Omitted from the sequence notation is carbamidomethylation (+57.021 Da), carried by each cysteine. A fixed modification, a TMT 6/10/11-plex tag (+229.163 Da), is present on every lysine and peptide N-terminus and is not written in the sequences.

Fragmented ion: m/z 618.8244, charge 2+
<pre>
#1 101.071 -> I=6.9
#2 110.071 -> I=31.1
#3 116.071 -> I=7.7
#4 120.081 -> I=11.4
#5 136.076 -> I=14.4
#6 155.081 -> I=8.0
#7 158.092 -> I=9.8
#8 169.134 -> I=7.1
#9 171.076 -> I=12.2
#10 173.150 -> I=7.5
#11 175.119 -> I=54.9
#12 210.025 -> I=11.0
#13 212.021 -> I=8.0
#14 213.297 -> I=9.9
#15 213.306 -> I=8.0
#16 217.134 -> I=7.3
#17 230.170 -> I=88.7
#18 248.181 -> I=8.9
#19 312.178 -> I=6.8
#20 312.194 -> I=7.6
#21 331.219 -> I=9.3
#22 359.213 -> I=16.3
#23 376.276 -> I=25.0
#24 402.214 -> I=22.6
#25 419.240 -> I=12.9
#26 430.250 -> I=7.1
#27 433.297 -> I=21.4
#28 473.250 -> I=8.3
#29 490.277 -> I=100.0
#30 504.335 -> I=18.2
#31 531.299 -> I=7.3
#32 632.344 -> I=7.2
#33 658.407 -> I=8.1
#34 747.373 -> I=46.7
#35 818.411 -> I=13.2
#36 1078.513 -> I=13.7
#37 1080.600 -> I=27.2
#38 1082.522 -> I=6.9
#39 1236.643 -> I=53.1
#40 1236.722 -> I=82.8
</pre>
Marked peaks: 175.119 y1 +R, 419.240 y3 +PF, 490.277 y4 +A, 359.213 b1 +E, 430.250 b2 +A, 531.299 b3 +T, 632.344 b4 +T, 747.373 b5 +N[Deamidated], 818.411 b6 +A, 158.092 y1-NH3, 402.214 y3-NH3, 473.250 y4-NH3, 331.219 a1, 1236.643 precursor, 120.081 immonium F, 230.170 tag ion
Proposed peptide: EATTN[Deamidated]APFR (confidence 99%)
Calculated mass: 1235.6349 Da
Error: -0.5 ppm
Measured neutral mass: 1235.634 Da
Stretches of unproven order: P7-F8

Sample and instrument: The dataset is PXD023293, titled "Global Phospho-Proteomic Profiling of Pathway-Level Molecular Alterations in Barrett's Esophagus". Organism: Homo sapiens. The enzyme used for digestion was trypsin. The instrument in this experiment was Q Exactive HF-X. Fragment peaks have been charge-reduced to 1+ wherever their charge could be determined.